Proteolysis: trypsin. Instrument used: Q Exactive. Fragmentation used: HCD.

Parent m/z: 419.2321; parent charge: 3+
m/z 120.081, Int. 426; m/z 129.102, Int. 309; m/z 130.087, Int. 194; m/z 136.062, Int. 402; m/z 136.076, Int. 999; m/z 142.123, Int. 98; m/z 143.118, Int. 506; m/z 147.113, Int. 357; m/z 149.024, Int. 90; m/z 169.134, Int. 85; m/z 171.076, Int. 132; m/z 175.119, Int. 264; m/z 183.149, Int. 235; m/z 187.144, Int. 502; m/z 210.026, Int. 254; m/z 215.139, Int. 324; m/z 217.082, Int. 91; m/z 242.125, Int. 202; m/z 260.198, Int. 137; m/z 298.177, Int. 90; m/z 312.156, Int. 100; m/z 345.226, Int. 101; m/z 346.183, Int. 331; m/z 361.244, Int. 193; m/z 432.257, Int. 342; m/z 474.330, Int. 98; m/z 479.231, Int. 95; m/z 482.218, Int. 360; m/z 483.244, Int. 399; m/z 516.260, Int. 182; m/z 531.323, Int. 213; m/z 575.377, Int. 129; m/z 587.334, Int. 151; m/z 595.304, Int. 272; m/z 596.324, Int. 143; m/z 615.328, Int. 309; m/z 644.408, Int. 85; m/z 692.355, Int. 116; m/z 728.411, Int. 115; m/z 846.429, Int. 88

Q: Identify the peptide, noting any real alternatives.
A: LTDSTYTITIK (prob. 99%)

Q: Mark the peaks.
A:
129.102 → y1-H2O
130.087 → y1-NH3
136.076 → immonium Y
147.113 → y1
187.144 → a2
215.139 → b2
260.198 → y2
312.156 → b3-H2O
361.244 → y3
474.330 → y4
575.377 → y5